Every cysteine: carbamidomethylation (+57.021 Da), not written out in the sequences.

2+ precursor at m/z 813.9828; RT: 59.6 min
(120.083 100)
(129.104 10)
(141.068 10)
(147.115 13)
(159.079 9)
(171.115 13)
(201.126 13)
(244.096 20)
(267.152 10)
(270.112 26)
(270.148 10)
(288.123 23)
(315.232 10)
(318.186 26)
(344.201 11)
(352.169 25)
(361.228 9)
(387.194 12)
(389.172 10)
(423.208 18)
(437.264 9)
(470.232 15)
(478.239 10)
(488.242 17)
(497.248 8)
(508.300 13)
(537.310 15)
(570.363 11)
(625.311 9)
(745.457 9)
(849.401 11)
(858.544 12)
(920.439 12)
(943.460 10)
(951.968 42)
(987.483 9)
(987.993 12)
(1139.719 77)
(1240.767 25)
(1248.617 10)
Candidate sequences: {"GTEVTPALLVESGIIK": 0.90}
Modified residues: none; Backbone bonds with an ion: 7 of 15; Protein: Large ribosomal subunit protein uL15 (rplO, A0AAW9K873); Protein's organism: Carnobacterium maltaromaticum; Precursor neutral mass: 1625.951 Da; Order not fixed by the main ion series: G1-T2, P6-L8, V10-I15
What each peak is:
(120.083 100) (unknown)
(129.104 10) (y1-H2O+)
(141.068 10) (b2-H2O+)
(147.115 13) (y1+)
(159.079 9) (b2+)
(171.115 13) (unknown)
(201.126 13) (unknown)
(244.096 20) (unknown)
(267.152 10) (unknown)
(270.112 26) (b3-H2O+)
(270.148 10) (TPA internal)
(288.123 23) (b3+)
(315.232 10) (unknown)
(318.186 26) (unknown)
(344.201 11) (unknown)
(352.169 25) (unknown)
(361.228 9) (unknown)
(387.194 12) (b4+)
(389.172 10) (unknown)
(423.208 18) (unknown)
(437.264 9) (unknown)
(470.232 15) (b5-H2O+)
(478.239 10) (unknown)
(488.242 17) (b5+)
(497.248 8) (unknown)
(508.300 13) (unknown)
(537.310 15) (unknown)
(570.363 11) (y11++)
(625.311 9) (unknown)
(745.457 9) (y7+)
(849.401 11) (unknown)
(858.544 12) (y8+)
(920.439 12) (unknown)
(943.460 10) (unknown)
(951.968 42) (unknown)
(987.483 9) (unknown)
(987.993 12) (unknown)
(1139.719 77) (y11+)
(1240.767 25) (y12+)
(1248.617 10) (unknown)

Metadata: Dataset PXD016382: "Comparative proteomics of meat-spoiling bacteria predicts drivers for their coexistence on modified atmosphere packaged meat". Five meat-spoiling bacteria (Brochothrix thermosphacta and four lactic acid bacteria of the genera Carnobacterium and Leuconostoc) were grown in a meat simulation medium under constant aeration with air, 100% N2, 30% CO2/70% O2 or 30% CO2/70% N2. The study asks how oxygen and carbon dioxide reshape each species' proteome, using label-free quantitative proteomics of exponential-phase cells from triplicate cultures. Experimental condition: material: bacterial cells; medium: meat simulation medium; time: exponential growth phase. Proteolysis was carried out with trypsin. Which instrument and fragmentation? Q Exactive HF-X and HCD.